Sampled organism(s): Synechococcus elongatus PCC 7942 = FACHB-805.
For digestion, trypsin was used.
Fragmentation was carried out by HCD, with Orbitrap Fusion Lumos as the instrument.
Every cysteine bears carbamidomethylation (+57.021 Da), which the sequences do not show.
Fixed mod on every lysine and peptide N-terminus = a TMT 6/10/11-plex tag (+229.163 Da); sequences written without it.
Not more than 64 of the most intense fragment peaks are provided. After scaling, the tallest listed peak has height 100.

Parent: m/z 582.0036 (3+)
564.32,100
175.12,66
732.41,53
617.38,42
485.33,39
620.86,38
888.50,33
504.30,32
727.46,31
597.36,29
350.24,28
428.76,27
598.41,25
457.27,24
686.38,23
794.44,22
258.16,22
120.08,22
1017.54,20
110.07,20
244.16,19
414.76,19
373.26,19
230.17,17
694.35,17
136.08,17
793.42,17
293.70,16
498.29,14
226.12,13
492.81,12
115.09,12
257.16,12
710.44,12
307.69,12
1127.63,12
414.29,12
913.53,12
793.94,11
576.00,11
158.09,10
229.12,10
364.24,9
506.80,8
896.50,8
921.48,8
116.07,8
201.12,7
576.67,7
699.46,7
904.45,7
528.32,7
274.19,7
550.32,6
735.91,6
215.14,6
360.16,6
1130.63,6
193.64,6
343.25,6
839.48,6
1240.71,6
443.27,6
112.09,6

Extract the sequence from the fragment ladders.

The uncharged mass of the precursor at m/z 582.0036 (3+) is 1742.989 Da.

From the C-terminus, the y series, with water plus one proton (19.018) as its origin:
y1 175.12: +156.10 = R
y2 274.19: +99.07 = V
y3 373.26: +99.07 = V
y4 504.30: +131.04 = M
y5 617.38: +113.08 = L/I
y6 732.41: +115.03 = D
y ion 888.50: +156.09 = a mass that would fit R, or G + V
y ion 1017.54: +129.04 = E
y ion 1130.63: +113.09 = L/I
Step from the last y ion to MH+: 613.37 = a stretch of undetermined residues

The b series is read from the N-terminus and starts from a proton (1.007):
b ion 913.53: +912.52 = a stretch of undetermined residues
b ion 1127.63: +214.10 = a mass that would fit D + V
b ion 1240.71: +113.08 = L/I

Given the precursor mass, the b ion at 913.53 and the y ion at 888.50 break bonds that are 57.03 apart: G
Given the precursor mass, the b ion at 913.53 and the y ion at 732.41 break bonds that are 99.06 apart: V

From these steps alone: [613.37 Da]LEGVDLMVVR. L stands for leucine or isoleucine, which have the same mass.

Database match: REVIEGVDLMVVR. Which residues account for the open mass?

613.37: (tmt)-REV, 613.375 by calculation
The peptide's calculated mass is 1742.992 Da.

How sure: 0.99
Labelled peaks: 112.09: imm R-NH3, 158.09: y1-NH3, 175.12: y1, 193.64: b1 2+, 201.12: EV-CO internal, 229.12: EV internal, 230.17: intact tag, 257.16: y2-NH3, 258.16: b2 2+, 274.19: y2, 307.69: b3 2+, 360.16: DLM internal, 364.24: b4 2+, 373.26: y3, 428.76: b5 2+, 443.27: LMVV internal, 457.27: b6 2+, 498.29: b2-NH3, 504.30: y4, 506.80: b7 2+, 564.32: b8 2+, 576.00: precursor-H2O 3+, 597.36: b3-NH3, 617.38: y5, 620.86: b9 2+, 686.38: b10 2+, 710.44: b4-NH3, 732.41: y6, 735.91: b11 2+, 839.48: b5-NH3, 888.50: y8, 896.50: b6-NH3, 913.53: b6, 1017.54: y9, 1127.63: b8, 1130.63: y10, 1240.71: b9